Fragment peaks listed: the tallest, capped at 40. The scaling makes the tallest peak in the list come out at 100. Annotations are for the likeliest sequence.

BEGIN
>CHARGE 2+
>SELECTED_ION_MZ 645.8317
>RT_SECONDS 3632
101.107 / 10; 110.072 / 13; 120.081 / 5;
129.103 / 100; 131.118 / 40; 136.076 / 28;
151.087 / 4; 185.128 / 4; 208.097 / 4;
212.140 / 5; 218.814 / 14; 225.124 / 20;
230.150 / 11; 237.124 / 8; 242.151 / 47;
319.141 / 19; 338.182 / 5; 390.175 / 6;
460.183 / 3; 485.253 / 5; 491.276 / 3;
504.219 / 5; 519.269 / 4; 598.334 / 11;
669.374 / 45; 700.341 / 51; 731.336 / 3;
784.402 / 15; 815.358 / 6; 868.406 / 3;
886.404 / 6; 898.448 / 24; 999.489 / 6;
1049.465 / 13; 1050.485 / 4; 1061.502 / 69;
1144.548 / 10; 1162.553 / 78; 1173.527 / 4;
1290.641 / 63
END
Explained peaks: 101.107 is a1, 120.081 is immonium F, 136.076 is immonium Y, 185.128 is internal AL, 212.140 is b2-H2O, 230.150 is b2, 338.182 is y2, 485.253 is y3, 598.334 is y4, 669.374 is y5, 784.402 is y6, 898.448 is y7, 1061.502 is y8, 1144.548 is y9-H2O, 1162.553 is y9
Proposed peptide: KTYNDALFRY - confident, 99%
Modifications: none; Elemental formula: C60H87N15O17; Matched intensity: 42%; Cleavages seen: 8 of 9; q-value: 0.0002; Neutral mass: 1289.649 Da; Order not fixed by the main ion series: R9-Y10
Probable co-eluting peptide: LQYADPVNAHY [z=2] - 242.151 is b2, 319.141 is y2, 390.175 is y3, 504.219 is y4, 700.341 is y6, 886.404 is y8, 1049.465 is y9

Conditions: The sample under study is from Homo sapiens. Conditions of this sample: extract: MHC class I immunoprecipitated peptides. Take into account that no protease digestion was applied to these peptides. MS instrument: orbitrap.